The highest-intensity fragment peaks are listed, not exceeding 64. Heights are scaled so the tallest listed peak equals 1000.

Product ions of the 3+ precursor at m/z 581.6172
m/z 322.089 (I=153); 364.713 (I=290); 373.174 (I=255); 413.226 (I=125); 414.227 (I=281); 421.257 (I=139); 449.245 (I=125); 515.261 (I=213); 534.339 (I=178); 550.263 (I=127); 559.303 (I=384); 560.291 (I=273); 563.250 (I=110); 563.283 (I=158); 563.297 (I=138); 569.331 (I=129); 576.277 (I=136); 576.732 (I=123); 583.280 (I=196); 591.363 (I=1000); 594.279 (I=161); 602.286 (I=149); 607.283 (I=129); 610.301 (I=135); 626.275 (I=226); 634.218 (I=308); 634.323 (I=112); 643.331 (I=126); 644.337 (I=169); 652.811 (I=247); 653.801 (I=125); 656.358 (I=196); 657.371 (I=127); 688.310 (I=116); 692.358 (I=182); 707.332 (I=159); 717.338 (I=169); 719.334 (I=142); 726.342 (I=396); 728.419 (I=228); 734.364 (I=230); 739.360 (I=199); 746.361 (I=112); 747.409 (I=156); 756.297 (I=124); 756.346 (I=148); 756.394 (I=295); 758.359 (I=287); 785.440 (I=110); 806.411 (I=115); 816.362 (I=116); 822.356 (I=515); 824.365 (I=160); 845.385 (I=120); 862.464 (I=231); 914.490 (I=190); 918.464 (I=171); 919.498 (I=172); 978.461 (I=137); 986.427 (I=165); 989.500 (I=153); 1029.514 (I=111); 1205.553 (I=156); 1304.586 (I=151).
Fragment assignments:
m/z 591.363: y5
m/z 726.342: y12^2+
m/z 364.713: y6^2+
m/z 652.811: y11^2+
m/z 728.419: y6
m/z 515.261: y9^2+
m/z 914.490: y8
m/z 534.339: y4
m/z 717.338: y12-18^2+
m/z 1304.586: y11
m/z 602.286: y10^2+
m/z 421.257: y3
m/z 576.732: b9^2+
m/z 1029.514: y9
m/z 785.440: y7
Match: KYFTC[Propionamide]DEGHGIFVR
Probability correct: 0.99
PTMs: propionamide on C5 | Chemical formula: C79H115N21O22S | Intensity explained: 30% | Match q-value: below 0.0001 | Protein: Dynactin subunit 1 (DCTN1, Q14203) | Neutral mass: 1741.830 Da

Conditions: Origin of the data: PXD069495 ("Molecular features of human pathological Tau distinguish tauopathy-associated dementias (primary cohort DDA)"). The biological source of the sample is Homo sapiens. Recorded for this sample: material: cerebral cortex; clinical group: chronic traumatic encephalopathy; extract: sarkosyl-insoluble fraction. For digestion, trypsin was used. Instrument for these spectra: timsTOF Pro.